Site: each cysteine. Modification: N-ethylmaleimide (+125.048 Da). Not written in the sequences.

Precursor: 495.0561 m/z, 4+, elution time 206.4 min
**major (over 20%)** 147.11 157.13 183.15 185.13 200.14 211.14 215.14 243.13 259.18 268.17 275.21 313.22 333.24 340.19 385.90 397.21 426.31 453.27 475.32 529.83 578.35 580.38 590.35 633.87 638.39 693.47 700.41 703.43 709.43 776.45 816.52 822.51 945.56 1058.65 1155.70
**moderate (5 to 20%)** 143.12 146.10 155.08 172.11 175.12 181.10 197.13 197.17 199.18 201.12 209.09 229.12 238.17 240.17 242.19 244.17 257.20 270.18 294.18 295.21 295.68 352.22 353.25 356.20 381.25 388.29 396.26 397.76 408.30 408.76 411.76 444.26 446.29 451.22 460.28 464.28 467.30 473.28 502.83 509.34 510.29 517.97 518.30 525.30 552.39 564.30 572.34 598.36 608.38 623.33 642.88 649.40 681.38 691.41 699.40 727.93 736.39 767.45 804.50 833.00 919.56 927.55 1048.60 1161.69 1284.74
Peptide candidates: {"IAKLPGIQ[Deamidated]PLEILDSIKK": 0.99}
Mods: deamidation on Q8
Chemical formula: C92H161N21O26
Monoisotopic mass: 1976.1922 Da
Mass error: +1.6 ppm
Share of listed intensity explained: 78%
Cleavages seen: 16 of 17
From protein: E1 ubiquitin-activating enzyme (Uba1, Q8T0L3)
Position in protein: 811-828
Neutral mass: 1976.195 Da
Fragment annotation:
- y10 2+, 578.35
- y14 2+, 776.45
- y6, 703.43
- y5, 590.35
- y8, 945.56
- b6, 580.38
- internal LP-CO, 183.15
- y7, 816.52
- internal IQ[Deamidated]P, 340.19
- y4, 475.32
- internal PGIQ[Deamidated], 397.21
- internal LP, 211.14
- internal IQ[Deamidated], 243.13
- y9, 1058.65
- b4, 426.31
- b7, 693.47
- y10 3+, 385.90
- y2, 275.21
- y10, 1155.70
- y11-H2O 2+, 633.87
- b3, 313.22
- internal AK, 200.14
- b8, 822.51
- a2, 157.13
- internal LPG, 268.17
- y9 2+, 529.83
- y1, 147.11
- internal IQ[Deamidated]PL, 453.27
- b2, 185.13
- internal IQ[Deamidated]-CO, 215.14
- b3-H2O, 295.21
- b8 2+, 411.76
- y15 2+, 833.00
- y8-H2O 2+, 464.28
- y6 2+, 352.22
- b9 2+, 460.28
- y7 2+, 408.76
- y14-H2O 2+, 767.45
- internal KLPG, 396.26
- internal LD, 229.12
- b11, 1161.69
- y4 2+, 238.17
- y11 2+, 642.88
- y5-H2O, 572.34
- a6, 552.39
- y8-H2O, 927.55
- internal PG, 155.08
- internal KL, 242.19
- internal LPGI, 381.25
- internal SI, 201.12
- b4-H2O, 408.30
- y5 2+, 295.68
- y2-H2O, 257.20
- y14 3+ 13C, 518.30
- y8 2+, 473.28
- y13 2+, 727.93
- b9, 919.56
- y14 3+, 517.97
- y3, 388.29
- internal PLEILD, 681.38
- b8-H2O, 804.50
- y11, 1284.74
- y16 3+, 598.36

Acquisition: Sample species: Drosophila melanogaster. The sample: strain: S2R+; material: cells; genotype: control knockdown (lacZ dsRNA). Cleavage enzyme: trypsin. How were the spectra acquired? On Q Exactive Plus, using HCD.